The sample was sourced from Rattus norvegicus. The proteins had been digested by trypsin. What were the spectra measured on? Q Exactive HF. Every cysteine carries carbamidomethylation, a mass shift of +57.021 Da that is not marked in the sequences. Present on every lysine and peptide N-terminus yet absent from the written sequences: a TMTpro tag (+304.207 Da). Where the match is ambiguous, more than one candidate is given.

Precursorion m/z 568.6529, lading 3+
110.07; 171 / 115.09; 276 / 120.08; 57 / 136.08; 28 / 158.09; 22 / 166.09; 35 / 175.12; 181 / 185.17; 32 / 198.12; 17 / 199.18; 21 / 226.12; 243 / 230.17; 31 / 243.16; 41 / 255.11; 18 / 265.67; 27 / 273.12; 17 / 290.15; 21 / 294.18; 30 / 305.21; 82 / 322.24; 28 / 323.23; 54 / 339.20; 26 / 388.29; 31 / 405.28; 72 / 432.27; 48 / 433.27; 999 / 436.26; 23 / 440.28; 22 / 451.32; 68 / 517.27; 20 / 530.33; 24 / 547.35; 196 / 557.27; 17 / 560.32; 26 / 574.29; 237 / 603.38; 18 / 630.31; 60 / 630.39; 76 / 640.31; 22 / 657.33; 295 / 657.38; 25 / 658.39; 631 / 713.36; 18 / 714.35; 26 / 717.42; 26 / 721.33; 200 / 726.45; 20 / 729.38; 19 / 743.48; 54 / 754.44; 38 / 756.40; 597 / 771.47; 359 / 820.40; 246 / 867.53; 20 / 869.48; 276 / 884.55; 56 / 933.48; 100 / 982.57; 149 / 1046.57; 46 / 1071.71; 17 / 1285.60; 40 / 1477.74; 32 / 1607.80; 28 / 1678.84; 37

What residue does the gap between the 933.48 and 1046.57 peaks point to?
The gap amounts to 113.09; the matching residue is leucine or isoleucine (L/I) at residue mass 113.08.

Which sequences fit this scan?
QPQLIVM(ox)GNLDR (confidence 99%)

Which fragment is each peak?
- 158.09: y1-17
- 175.12: y1
- 198.12: PQ-28 internal
- 226.12: PQ internal
- 273.12: y2-17
- 290.15: y2
- 305.21: intact tag
- 339.20: PQL internal
- 405.28: a1
- 433.27: b1
- 517.27: y4
- 530.33: b2
- 557.27: y5-17
- 574.29: y5
- 630.39: a3
- 657.33: y6-64
- 658.39: b3
- 721.33: y6
- 743.48: a4
- 754.44: b4-17
- 756.40: y7-64
- 771.47: b4
- 820.40: y7
- 867.53: b5-17
- 869.48: y8-64
- 884.55: b5
- 933.48: y8
- 982.57: y9-64
- 1046.57: y9

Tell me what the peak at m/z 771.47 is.
The ion at m/z 771.47 is b4, corresponding to the first 4 residues (QPQL), charge 1+.

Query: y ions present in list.
y1, y2, y4, y5, y6, y7, y8 and y9.

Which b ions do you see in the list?
b1, b2, b3, b4 and b5.

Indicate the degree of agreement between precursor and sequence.
Referenced to the computed m/z of 568.6526, the error is +0.5 ppm.